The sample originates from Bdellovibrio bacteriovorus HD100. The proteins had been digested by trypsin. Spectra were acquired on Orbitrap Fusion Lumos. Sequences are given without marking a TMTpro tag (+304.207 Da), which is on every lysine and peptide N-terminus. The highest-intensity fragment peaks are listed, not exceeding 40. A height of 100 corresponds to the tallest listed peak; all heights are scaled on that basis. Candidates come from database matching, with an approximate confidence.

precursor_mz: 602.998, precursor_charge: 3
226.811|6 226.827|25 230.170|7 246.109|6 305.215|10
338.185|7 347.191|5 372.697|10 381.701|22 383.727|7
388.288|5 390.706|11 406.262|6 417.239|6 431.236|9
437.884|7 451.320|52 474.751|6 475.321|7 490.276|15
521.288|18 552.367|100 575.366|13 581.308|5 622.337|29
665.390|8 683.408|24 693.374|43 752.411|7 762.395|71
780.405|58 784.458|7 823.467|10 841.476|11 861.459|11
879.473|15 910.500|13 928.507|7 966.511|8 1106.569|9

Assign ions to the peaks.
y1 +K 451.320
y2 +T 552.367
y3 +M 683.408
y4 +T 784.458
y5 +G 841.476
y6 +S 928.507
b1 +T 406.262
b2 +D 521.288
b3 +T 622.337
b4 +A 693.374
b5 +S 780.405
b6 +V 879.473
b7 +S 966.511
y4-18^2+ 383.727
y5-18 823.467
y6-18 910.500
b5-18 762.395
b6-18 861.459
b9-18 1106.569
a5 752.411
int(SGT) 246.109
intact tag 305.215

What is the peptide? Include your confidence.
1. TDTASVSGTMTK - 99%